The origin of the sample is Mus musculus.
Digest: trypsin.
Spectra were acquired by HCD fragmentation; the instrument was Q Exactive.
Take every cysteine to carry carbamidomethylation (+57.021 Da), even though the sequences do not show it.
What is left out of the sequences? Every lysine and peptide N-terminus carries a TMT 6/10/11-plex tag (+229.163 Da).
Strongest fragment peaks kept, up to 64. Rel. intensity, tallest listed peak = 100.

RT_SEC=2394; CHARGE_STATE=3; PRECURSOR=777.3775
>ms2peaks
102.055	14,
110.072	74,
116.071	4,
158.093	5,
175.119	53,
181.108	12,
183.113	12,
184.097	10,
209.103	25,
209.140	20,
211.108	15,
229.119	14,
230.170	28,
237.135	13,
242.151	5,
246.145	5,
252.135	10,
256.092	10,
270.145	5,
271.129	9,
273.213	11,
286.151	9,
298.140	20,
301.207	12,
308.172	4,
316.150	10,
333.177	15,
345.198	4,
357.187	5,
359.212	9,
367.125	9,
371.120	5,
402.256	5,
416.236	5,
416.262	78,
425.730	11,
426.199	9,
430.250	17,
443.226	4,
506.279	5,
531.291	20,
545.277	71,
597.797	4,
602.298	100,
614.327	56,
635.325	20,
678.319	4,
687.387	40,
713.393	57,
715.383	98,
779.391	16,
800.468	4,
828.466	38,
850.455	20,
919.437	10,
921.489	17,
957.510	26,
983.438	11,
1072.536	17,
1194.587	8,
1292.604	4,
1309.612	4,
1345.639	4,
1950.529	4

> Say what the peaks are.
175.119 is y1 +R; 416.262 is y3 +LQ; 531.291 is y4 +D; 678.319 is y5 +M[Oxidation]; 301.207 is b1 +A; 430.250 is b2 +E; 545.277 is b3 +D; 602.298 is b4 +G; 715.383 is b5 +I; 828.466 is b6 +L; 957.510 is b7 +E; 1072.536 is b8 +N[Deamidated]; 1345.639 is b11 +GTD; 158.093 is y1-NH3; 286.151 is y2-NH3; 614.327 is y5-CH4SO; 713.393 is y6-CH4SO; 850.455 is y7-CH4SO; 921.489 is y8-CH4SO; 1194.587 is y11-CH4SO; 1309.612 is y12-CH4SO; 273.213 is a1; 402.256 is a2; 687.387 is a5; 800.468 is a6; 181.108 is int AH-CO; 209.103 is int AH; 209.140 is int HV-CO; 229.119 is int DL; 237.135 is int HV; 242.151 is int LQ; 308.172 is int AHV; 102.055 is immonium E; 110.072 is immonium H; 230.170 is cleaved tag

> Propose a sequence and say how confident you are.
{"AEDGILEN[Deamidated]GTDAHVM[Oxidation]DLQR": "98%"}

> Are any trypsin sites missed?
Missed cleavages: none.

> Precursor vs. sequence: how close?
By calculation the m/z is 777.3759, which means an error of +2.0 ppm.